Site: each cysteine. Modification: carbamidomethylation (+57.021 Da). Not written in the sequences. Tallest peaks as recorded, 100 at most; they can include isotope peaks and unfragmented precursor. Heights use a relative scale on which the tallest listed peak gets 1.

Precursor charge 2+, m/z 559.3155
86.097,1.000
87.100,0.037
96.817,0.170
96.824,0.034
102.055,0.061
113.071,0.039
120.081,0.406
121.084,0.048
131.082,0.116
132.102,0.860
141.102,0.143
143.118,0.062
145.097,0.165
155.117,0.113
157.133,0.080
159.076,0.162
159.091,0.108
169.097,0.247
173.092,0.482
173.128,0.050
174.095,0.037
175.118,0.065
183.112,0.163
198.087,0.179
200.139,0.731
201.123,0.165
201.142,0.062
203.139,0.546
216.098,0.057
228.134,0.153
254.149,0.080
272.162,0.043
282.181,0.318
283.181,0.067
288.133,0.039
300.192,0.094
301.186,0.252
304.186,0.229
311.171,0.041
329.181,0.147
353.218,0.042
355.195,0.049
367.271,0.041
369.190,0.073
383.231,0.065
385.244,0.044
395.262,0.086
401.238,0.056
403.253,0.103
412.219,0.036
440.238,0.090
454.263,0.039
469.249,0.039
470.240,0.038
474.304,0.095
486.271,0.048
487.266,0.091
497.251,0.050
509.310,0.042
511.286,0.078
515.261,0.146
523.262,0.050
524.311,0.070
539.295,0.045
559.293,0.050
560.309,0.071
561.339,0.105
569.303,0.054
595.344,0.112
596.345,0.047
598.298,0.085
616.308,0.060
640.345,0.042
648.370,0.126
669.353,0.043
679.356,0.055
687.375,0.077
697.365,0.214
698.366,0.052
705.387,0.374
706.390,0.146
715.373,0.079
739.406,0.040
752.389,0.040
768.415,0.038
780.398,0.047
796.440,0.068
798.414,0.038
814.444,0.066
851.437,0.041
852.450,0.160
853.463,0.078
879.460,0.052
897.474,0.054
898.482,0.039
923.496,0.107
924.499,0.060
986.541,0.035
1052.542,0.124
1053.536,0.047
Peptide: GTGLWTVVTAL [high, 99%]
Modifications: none
Monoisotopic mass: 1116.6179 Da
Bond coverage: 9 of 10
Cleavage: one end was not made by the enzyme
Order not shown by the fragments: G1-T2
Fragment matches:
* 86.097 = immonium L/I
* 132.102 = y(1)+
* 203.139 = y(2)+
* 282.181 = internal TVV-H2O
* 301.186 = a(4)+
* 304.186 = y(3)+
* 697.365 = b(7)-H2O+
* 198.087 = b(3)-H2O+
* 159.076 = b(2)+
* 329.181 = b(4)+
* 515.261 = b(5)+
* 131.082 = a(2)+
* 159.091 = immonium W
* 403.253 = y(4)+
* 300.192 = internal TVV
* 487.266 = a(5)+
* 598.298 = b(6)-H2O+
* 254.149 = internal TGL-H2O
* 715.373 = b(7)+
* 796.440 = b(8)-H2O+
* 283.181 = internal TVV-H2O isotope
* 814.444 = b(8)+
* 616.308 = b(6)+
* 216.098 = b(3)+
* 401.238 = internal TVVT
* 897.474 = b(9)-H2O+
* 698.366 = b(7)-H2O+ isotope
* 497.251 = b(5)-H2O+
* 486.271 = internal WTVV
* 385.244 = y(4)-H2O+
* 272.162 = internal TGL
* 311.171 = b(4)-H2O+
* 898.482 = b(9)-H2O+ isotope
* 87.100 = immonium L/I isotope

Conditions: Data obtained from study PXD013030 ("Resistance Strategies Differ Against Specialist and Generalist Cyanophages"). Recorded for this sample: organism: Synechococcus; treatment: uninfected. Proteolysis: trypsin. Acquired on Q Exactive with HCD.